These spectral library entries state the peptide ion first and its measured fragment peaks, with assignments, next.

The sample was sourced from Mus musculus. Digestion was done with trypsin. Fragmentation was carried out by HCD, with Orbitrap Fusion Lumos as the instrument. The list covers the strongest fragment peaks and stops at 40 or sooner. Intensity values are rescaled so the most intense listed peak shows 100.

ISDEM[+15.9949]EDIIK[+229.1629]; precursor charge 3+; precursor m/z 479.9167
120.081	7	?
136.076	10	?
175.119	7	?
178.202	28	?
183.113	3	b2-H2O
183.149	5	?
201.123	6	b2
213.087	4	?
230.170	26	cleaved tag
245.077	4	int(DE)
248.180	3	?
253.093	9	?
259.075	8	int(EM[+15.9949]-H2O)
267.109	4	?
277.085	8	int(EM[+15.9949])
301.207	4	?
316.150	3	b3
332.109	7	int(SDE)
345.197	4	?
348.166	5	?
374.102	5	int(DEM[+15.9949]-H2O)
376.276	100	y1
386.261	4	?
392.112	12	int(DEM[+15.9949])
445.193	3	b4
452.334	3	?
473.328	5	?
477.323	11	?
489.360	58	y2
497.329	10	?
505.318	3	?
539.340	4	?
562.298	4	?
601.338	3	?
602.444	10	y3
633.335	4	?
644.364	4	?
717.469	4	y4
836.297	3	b7
846.510	3	y5
Estimated confidence: 99%

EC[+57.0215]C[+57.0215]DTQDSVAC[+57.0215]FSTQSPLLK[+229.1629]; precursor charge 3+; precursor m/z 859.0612
120.081	17	immonium F
133.043	14	immonium C(cam)
171.076	4	?
178.205	5	?
183.149	9	int(PL-CO)
211.144	6	int(PL)
230.114	6	int(TQ)
230.170	16	cleaved tag
232.075	9	int(AC[+57.0215])
244.075	5	?
272.070	8	b2-H2O
276.065	10	int(C[+57.0215]D)
280.112	10	int(C[+57.0215]F-CO)
290.081	5	b2
308.107	6	int(C[+57.0215]F)
341.092	13	?
350.252	4	y4^2+
359.102	10	int(C[+57.0215]DT-H2O)
376.276	50	y1
377.113	6	int(C[+57.0215]DT)
432.101	6	b3-H2O
436.096	5	int(C[+57.0215]C[+57.0215]D)
456.119	5	?
473.329	19	?
489.360	49	y2
547.128	5	b4-H2O
602.444	20	y3
620.197	4	?
630.165	4	?
648.176	16	b5-H2O
693.414	10	?
699.497	100	y4
786.529	44	y5
792.482	7	?
897.563	7	y6-NH3
914.587	9	y6
978.293	8	b8-H2O
996.304	4	b8
1015.635	6	y7
1102.667	7	y8
Estimated confidence: 99%

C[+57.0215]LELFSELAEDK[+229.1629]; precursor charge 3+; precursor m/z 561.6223
120.081	16	immonium F
133.043	8	a1
157.133	5	?
173.092	12	int(AE-CO)
178.198	5	?
178.205	8	?
199.071	13	int(SE-H2O)
201.087	9	int(AE)
215.139	6	int(LE-CO)
217.082	9	int(SE)
227.066	5	?
229.100	5	?
230.170	31	cleaved tag
243.134	13	int(LE)
246.127	31	a2
274.122	27	b2
312.155	6	?
356.218	6	int(LEL)
359.102	6	?
376.276	100	y1
385.154	5	b3-H2O
403.164	67	b3
459.224	4	?
472.186	10	?
491.302	90	y2
516.248	22	b4
585.270	5	?
601.228	9	?
602.334	18	y3-H2O
620.345	89	y3
663.316	6	b5
673.372	5	y4-H2O
691.382	60	y4
714.313	6	?
732.335	5	b6-H2O
733.338	6	?
804.466	7	y5
861.379	5	b7-H2O
862.383	5	?
880.394	5	?
Estimated confidence: 99%